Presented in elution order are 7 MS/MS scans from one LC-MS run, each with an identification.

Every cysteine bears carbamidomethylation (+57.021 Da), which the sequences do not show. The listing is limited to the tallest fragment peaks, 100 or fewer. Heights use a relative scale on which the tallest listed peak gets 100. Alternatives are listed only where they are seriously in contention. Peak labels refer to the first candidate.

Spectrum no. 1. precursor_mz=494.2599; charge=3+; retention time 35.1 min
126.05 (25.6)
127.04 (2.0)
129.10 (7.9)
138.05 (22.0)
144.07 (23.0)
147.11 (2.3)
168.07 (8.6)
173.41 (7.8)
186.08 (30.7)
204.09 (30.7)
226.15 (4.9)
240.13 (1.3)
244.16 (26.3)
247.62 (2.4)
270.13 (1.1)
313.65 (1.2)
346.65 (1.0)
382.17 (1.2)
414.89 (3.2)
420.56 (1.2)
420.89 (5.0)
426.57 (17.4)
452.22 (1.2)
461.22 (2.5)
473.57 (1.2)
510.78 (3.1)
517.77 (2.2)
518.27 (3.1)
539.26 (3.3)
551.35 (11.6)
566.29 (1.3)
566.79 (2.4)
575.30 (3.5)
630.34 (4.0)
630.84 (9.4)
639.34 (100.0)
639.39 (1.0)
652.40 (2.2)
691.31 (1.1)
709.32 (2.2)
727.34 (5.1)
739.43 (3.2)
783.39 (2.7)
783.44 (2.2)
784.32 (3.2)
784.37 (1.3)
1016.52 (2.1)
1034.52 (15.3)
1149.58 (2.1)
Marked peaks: 129.10 -> y(1)-H2O | 138.05 -> HexNAc fragment | 144.07 -> HexNAc fragment | 147.11 -> y(1) | 168.07 -> HexNAc-2H2O | 186.08 -> HexNAc-H2O | 204.09 -> HexNAc | 226.15 -> y(2)-H2O | 240.13 -> b(2)-H2O | 244.16 -> y(2) | 270.13 -> b(5) 2+ | 313.65 -> b(6) 2+ | 426.57 -> Y0 3+ | 452.22 -> b(9)-H2O 2+ | 461.22 -> b(9) 2+ | 510.78 -> y(10) 2+ | 517.77 -> b(10) 2+ | 539.26 -> b(5) | 551.35 -> y(5) | 566.29 -> b(11) 2+ | 575.30 -> y(11) 2+ | 639.34 -> Y0 2+ | 652.40 -> y(6) | 709.32 -> b(7)-H2O | 727.34 -> b(7) | 739.43 -> y(7) | 1016.52 -> b(10)-H2O | 1034.52 -> b(10) | 1149.58 -> y(11)
Peptide call: KESGHSTPPLPK + O-linked sugar of composition HexNAc1 (+203.079 Da) (site open), probability 0.90

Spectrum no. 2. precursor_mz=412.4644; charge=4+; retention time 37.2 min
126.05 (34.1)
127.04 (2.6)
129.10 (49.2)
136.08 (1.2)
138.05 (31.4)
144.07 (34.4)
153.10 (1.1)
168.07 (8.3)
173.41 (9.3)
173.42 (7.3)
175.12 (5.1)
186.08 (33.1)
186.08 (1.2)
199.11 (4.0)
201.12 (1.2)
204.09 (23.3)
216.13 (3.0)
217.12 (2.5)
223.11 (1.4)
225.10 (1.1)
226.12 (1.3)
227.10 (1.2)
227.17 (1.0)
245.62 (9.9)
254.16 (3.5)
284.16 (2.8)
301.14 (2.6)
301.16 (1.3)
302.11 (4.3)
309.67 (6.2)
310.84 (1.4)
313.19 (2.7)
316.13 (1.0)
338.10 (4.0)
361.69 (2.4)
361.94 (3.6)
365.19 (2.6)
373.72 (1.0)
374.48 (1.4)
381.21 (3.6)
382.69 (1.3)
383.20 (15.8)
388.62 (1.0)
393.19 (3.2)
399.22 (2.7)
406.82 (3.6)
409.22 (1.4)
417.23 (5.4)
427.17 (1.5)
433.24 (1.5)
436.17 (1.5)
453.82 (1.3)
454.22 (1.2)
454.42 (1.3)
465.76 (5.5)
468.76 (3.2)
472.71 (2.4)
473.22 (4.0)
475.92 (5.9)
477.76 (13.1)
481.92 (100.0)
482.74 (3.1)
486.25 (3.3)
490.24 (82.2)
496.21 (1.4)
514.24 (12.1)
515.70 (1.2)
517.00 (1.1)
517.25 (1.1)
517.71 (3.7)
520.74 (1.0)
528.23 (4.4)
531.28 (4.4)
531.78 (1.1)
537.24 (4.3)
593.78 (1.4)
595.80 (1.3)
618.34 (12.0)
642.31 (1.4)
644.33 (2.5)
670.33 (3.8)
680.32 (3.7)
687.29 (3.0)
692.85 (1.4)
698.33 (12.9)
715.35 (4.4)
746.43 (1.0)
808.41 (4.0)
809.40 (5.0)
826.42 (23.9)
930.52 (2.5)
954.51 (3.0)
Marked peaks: 138.05 -> HexNAc fragment | 144.07 -> HexNAc fragment | 168.07 -> HexNAc-2H2O | 175.12 -> y(1) | 186.08 -> HexNAc-H2O | 199.11 -> internal PE-CO | 204.09 -> HexNAc | 216.13 -> internal SK | 227.10 -> internal PE | 245.62 -> y(4) 2+ | 254.16 -> b(2) | 301.16 -> y(5)-NH3 2+ | 309.67 -> y(5) 2+ | 310.84 -> y(8) 3+ | 313.19 -> internal PSK | 316.13 -> internal MPS | 361.69 -> Y0 4+ | 361.94 -> Y0 4+ isotope | 365.19 -> b(3)-H2O | 373.72 -> y(6) 2+ | 383.20 -> b(3) | 393.19 -> y(3) | 417.23 -> y(7) 2+ | 465.76 -> y(8) 2+ | 468.76 -> b(8)-H2O 2+ | 473.22 -> y(4)-NH3 | 477.76 -> b(8) 2+ | 481.92 -> Y0 3+ | 486.25 -> a(4) | 490.24 -> y(4) | 514.24 -> b(4) | 531.28 -> y(9) 2+ | 595.80 -> y(10) 2+ | 618.34 -> y(5) | 644.33 -> y(11) 2+ | 670.33 -> a(6) | 680.32 -> b(6)-H2O | 698.33 -> b(6) | 746.43 -> y(6) | 808.41 -> b(7)-H2O | 809.40 -> b(7)-NH3 | 826.42 -> b(7) | 930.52 -> y(8) | 954.51 -> b(8)
Peptide call: RPEMPSKKPMSR with O-linked sugar of composition HexNAc1 (+203.079 Da) (unlocalised), probability 0.90

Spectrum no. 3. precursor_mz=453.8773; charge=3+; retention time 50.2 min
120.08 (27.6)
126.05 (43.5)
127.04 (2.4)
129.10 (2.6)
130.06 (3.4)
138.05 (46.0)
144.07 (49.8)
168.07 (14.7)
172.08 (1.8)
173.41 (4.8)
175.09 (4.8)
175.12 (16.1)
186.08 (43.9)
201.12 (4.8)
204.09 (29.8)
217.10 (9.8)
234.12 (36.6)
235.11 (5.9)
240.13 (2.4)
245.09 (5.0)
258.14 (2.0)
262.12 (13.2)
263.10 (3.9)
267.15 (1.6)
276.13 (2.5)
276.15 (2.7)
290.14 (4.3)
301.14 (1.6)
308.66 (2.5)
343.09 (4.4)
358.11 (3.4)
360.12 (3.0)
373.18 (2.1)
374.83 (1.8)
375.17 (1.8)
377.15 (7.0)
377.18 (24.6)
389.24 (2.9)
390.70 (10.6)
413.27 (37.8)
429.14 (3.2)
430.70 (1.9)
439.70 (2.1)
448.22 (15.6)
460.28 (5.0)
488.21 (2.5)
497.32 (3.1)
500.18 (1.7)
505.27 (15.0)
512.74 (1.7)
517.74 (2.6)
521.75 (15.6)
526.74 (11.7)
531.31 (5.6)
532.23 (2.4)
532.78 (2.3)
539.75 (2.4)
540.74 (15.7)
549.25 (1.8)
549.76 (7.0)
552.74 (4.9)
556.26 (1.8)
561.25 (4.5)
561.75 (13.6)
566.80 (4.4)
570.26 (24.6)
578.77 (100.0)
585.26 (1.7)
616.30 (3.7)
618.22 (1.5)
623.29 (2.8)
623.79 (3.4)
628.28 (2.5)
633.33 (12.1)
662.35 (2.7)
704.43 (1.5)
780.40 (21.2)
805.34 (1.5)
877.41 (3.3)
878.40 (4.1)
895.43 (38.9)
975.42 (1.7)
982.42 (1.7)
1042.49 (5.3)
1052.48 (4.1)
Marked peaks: 120.08 -> F immonium | 138.05 -> HexNAc fragment | 144.07 -> HexNAc fragment | 168.07 -> HexNAc-2H2O | 175.12 -> y(1) | 186.08 -> HexNAc-H2O | 204.09 -> HexNAc | 234.12 -> a(2) | 235.11 -> internal FD-CO | 245.09 -> b(2)-NH3 | 262.12 -> b(2) | 263.10 -> internal FD | 276.13 -> internal FQ | 290.14 -> y(2) | 308.66 -> y(5)-NH3 2+ | 360.12 -> b(3)-NH3 | 377.15 -> b(3) | 377.18 -> y(3) | 390.70 -> y(6) 2+ | 439.70 -> y(7)-NH3 2+ | 448.22 -> y(7) 2+ | 505.27 -> y(4) | 512.74 -> y(8)-H2O 2+ | 521.75 -> y(8) 2+ | 578.77 -> Y0 2+ | 616.30 -> y(5)-NH3 | 633.33 -> y(5) | 780.40 -> y(6) | 877.41 -> y(7)-H2O | 878.40 -> y(7)-NH3 | 895.43 -> y(7) | 982.42 -> b(8) | 1042.49 -> y(8)
Peptide call: NFDFQKS(O-HexNAc1)DR, probability 0.90
Chemical formula: C58H86N16O22; Taxon: Homo sapiens

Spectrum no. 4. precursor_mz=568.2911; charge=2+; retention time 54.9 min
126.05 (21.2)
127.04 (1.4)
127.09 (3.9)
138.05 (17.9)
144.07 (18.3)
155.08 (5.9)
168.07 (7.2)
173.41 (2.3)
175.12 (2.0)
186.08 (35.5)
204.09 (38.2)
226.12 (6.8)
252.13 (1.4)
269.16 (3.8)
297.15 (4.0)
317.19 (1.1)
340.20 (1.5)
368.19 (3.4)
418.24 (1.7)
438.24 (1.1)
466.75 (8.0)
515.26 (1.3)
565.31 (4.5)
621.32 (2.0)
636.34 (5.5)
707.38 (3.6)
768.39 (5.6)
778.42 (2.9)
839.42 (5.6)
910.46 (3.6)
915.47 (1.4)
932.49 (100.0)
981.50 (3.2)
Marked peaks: 127.09 -> a(2) | 138.05 -> HexNAc fragment | 144.07 -> HexNAc fragment | 155.08 -> b(2) | 168.07 -> HexNAc-2H2O | 175.12 -> y(1) | 186.08 -> HexNAc-H2O | 204.09 -> HexNAc | 226.12 -> b(3) | 269.16 -> a(4) | 297.15 -> b(4) | 317.19 -> y(3) | 340.20 -> a(5) | 368.19 -> b(5) | 418.24 -> y(4) | 438.24 -> y(9) 2+ | 466.75 -> Y0 2+ | 515.26 -> b(6) | 565.31 -> y(5) | 636.34 -> y(6) | 707.38 -> y(7) | 778.42 -> y(8) | 932.49 -> Y0
Peptide call: GPAAAFT(O-HexNAc1)AAR, probability 0.90
Chemical formula: C49H78N14O17; Taxon: Homo sapiens

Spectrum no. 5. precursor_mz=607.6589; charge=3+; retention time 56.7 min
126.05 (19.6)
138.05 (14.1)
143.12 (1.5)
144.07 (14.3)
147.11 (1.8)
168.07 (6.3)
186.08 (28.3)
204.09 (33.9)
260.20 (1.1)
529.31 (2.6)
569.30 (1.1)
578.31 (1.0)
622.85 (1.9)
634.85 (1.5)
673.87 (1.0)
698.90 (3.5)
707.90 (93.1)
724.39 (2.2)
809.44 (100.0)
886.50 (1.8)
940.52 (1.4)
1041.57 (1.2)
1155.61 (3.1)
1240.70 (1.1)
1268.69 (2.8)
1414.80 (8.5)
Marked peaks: 138.05 -> HexNAc fragment | 143.12 -> a(2) | 144.07 -> HexNAc fragment | 147.11 -> y(1) | 168.07 -> HexNAc-2H2O | 186.08 -> HexNAc-H2O | 204.09 -> HexNAc | 260.20 -> y(2) | 529.31 -> b(5) | 569.30 -> b(12)-H2O 2+ | 578.31 -> b(12) 2+ | 622.85 -> y(12) 2+ | 634.85 -> b(13) 2+ | 707.90 -> Y0 2+ | 809.44 -> Y1 2+ | 886.50 -> y(9) | 940.52 -> b(10) | 1041.57 -> b(11) | 1155.61 -> b(12) | 1240.70 -> a(13) | 1268.69 -> b(13) | 1414.80 -> Y0
Peptide call: GLTTRPGSGLTNIK, carrying O-linked sugar of composition HexNAc2 (+406.159 Da) at an undetermined site, probability 0.90

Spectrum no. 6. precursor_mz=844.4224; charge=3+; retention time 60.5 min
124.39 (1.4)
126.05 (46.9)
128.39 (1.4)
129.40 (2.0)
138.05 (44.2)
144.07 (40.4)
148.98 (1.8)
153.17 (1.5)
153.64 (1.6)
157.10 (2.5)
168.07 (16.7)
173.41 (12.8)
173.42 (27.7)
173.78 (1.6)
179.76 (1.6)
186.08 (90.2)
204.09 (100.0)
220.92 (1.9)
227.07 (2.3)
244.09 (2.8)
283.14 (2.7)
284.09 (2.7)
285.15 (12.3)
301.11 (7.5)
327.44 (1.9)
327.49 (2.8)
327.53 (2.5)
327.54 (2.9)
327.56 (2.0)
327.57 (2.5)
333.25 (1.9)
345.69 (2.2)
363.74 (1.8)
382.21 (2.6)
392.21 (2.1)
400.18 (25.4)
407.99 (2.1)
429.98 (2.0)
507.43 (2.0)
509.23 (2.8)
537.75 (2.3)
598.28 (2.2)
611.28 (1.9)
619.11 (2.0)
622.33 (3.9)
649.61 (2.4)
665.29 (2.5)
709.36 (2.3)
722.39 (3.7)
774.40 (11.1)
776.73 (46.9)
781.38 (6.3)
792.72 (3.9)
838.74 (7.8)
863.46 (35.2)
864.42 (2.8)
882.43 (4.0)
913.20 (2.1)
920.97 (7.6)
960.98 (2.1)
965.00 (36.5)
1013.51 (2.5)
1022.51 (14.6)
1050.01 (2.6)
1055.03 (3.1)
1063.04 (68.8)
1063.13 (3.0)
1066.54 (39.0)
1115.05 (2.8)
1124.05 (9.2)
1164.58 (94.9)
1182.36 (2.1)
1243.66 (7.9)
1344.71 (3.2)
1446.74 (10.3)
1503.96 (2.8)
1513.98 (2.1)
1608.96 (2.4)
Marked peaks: 138.05 -> HexNAc fragment | 144.07 -> HexNAc fragment | 157.10 -> b(2) | 168.07 -> HexNAc-2H2O | 186.08 -> HexNAc-H2O | 204.09 -> HexNAc | 244.09 -> internal QD | 283.14 -> internal PNA | 285.15 -> b(3) | 301.11 -> internal GQD | 382.21 -> internal PNAV | 400.18 -> b(4) | 611.28 -> b(6) | 622.33 -> y(11) 2+ | 665.29 -> b(7)-NH3 | 722.39 -> y(13) 2+ | 776.73 -> Y1 3+ | 781.38 -> b(8) | 863.46 -> y(16) 2+ | 864.42 -> b(9)-H2O | 882.43 -> b(9) | 920.97 -> y(17) 2+ | 1013.51 -> y(19) 2+ | 1063.04 -> Y0 2+ | 1164.58 -> Y1 2+ | 1243.66 -> y(11) | 1344.71 -> y(12)
Peptide call: VGQDPNAVTPEQLTTSRPSK plus O-linked sugar of composition HexNAc2 (+406.159 Da), site not determined, probability 0.90

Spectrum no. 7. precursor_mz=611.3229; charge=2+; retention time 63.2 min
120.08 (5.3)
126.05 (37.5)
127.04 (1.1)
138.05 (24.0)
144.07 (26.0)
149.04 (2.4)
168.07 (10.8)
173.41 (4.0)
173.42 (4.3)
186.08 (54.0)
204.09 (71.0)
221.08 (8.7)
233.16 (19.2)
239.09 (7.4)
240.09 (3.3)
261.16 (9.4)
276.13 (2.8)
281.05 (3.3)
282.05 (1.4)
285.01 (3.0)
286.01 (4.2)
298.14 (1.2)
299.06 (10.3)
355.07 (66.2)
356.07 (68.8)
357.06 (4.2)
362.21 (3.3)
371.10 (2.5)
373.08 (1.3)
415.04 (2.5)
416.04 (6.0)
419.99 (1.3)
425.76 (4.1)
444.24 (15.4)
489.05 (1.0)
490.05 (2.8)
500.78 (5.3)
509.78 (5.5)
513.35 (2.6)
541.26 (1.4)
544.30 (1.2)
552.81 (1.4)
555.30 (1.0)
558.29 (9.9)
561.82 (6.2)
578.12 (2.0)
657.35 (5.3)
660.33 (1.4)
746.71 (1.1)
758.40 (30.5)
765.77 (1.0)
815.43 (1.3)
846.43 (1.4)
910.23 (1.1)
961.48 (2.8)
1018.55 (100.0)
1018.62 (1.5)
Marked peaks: 120.08 -> F immonium | 138.05 -> HexNAc fragment | 144.07 -> HexNAc fragment | 168.07 -> HexNAc-2H2O | 186.08 -> HexNAc-H2O | 204.09 -> HexNAc | 233.16 -> a(2) | 261.16 -> b(2) | 298.14 -> internal PAE | 362.21 -> b(3) | 444.24 -> y(4) | 509.78 -> Y0 2+ | 541.26 -> y(5)-NH3 | 558.29 -> y(5) | 657.35 -> y(6) | 758.40 -> y(7) | 1018.55 -> Y0
Peptide call: FIT(O-HexNAc1)VNPAEK, probability 0.90
Chemical formula: C55H88N12O19; Taxon: Homo sapiens

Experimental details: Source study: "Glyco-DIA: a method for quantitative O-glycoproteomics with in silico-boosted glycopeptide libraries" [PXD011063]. Taxonomy: Homo sapiens. Recorded for this sample: material: cells; extract: tryptic digest, VVA lectin enrichment (Tn glycopeptides). Enzymatic digestion was performed using trypsin. Instrument: Orbitrap Fusion; fragmentation: HCD.